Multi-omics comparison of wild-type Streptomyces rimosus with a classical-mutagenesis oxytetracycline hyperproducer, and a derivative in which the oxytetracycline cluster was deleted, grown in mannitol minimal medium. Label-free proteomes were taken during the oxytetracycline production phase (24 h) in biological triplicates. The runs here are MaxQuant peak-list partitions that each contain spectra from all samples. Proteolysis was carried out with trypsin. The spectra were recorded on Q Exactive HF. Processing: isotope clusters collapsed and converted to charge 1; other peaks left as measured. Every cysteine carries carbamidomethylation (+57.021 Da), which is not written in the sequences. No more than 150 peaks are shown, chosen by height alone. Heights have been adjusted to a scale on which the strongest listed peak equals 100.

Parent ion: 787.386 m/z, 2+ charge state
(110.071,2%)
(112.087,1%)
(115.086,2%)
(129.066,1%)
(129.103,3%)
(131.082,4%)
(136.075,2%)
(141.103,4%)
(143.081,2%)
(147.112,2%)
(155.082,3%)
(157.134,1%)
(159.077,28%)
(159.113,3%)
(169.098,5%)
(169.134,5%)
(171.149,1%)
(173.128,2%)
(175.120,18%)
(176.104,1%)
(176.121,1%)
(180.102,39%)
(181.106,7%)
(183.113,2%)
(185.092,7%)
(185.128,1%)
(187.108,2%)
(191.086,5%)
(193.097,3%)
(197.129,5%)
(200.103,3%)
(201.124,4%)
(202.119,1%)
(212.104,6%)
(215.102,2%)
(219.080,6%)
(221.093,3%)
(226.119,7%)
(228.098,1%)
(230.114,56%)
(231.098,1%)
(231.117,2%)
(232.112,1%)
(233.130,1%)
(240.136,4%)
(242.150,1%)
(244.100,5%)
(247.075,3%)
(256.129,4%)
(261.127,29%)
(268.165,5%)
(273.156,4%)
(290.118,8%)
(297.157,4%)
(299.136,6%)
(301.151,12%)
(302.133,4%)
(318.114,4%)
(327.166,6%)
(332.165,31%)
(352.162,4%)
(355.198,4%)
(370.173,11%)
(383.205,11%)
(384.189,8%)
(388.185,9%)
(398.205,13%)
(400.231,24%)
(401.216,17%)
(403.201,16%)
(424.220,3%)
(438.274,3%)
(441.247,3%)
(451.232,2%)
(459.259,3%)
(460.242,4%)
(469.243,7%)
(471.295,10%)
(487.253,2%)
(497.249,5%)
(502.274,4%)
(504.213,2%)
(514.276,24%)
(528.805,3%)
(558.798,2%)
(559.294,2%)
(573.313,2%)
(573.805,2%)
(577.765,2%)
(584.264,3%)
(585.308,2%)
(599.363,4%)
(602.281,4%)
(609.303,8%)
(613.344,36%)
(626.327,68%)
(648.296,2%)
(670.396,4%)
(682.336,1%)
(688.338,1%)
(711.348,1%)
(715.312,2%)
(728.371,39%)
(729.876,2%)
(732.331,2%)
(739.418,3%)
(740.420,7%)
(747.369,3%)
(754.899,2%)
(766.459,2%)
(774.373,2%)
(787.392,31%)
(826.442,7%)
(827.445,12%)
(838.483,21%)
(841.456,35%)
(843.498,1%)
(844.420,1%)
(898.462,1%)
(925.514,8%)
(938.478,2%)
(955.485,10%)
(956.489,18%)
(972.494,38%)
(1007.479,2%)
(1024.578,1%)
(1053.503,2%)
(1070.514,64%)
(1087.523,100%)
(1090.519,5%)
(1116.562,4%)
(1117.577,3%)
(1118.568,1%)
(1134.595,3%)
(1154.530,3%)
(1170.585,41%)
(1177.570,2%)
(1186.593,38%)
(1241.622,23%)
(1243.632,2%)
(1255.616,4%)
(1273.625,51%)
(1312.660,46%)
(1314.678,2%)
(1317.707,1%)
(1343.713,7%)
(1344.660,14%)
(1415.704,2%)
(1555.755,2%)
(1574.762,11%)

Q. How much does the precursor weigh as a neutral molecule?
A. The calculation (m/z − 1.00728) × 2 returns 1572.757 Da.

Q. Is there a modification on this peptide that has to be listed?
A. No modification to report.

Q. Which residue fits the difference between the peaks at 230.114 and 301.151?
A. Observed difference: 71.037. Matching residue: alanine (A). Residue mass: 71.037.

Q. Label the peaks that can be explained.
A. y1 +R at 175.120, y3 +PQ at 400.231, y4 +N at 514.276, y5 +V at 613.344, y6 +D at 728.371, y7 +L at 841.456, y8 +M at 972.494, y9 +D at 1087.523, y10 +V at 1186.593, y11 +S at 1273.625, y12 +A at 1344.660, y13 +A at 1415.704, b2 +TG at 159.077, b3 +A at 230.114, b4 +A at 301.151, b5 +S at 388.185, b6 +V at 487.253, b7 +D at 602.281, y3-NH3 at 383.205, y4-NH3 at 497.249, y6-NH3 at 711.348, y11-H2O at 1255.616, b3-H2O at 212.104, b5-H2O at 370.173, b6-H2O at 469.243, b7-H2O at 584.264, b8-H2O at 715.312, a2 at 131.082, a3 at 202.119, a4 at 273.156, a6 at 459.259, precursor 2+ at 787.392, AA-CO internal at 115.086, GA internal at 129.066, AA internal at 143.081, SV-CO internal at 159.113, SV-H2O internal at 169.098, SV internal at 187.108, GAA internal at 200.103, VD internal at 215.102, DM-CO internal at 219.080, PQ internal at 226.119, DM internal at 247.075, immonium R-NH3 at 112.087, y1 M+1 at 176.121, b3 M+1 at 231.117

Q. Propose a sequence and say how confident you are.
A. TGAASVDMLDVNPQR
Est. probability: 0.99

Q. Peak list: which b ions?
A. b2, b3, b4, b5, b6 and b7.

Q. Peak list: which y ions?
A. y1, y3, y4, y5, y6, y7, y8, y9, y10, y11, y12 and y13.

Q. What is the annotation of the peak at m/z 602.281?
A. The peak at m/z 602.281 belongs to b7, i.e. the first 7 residues (TGAASVD), charge 1+.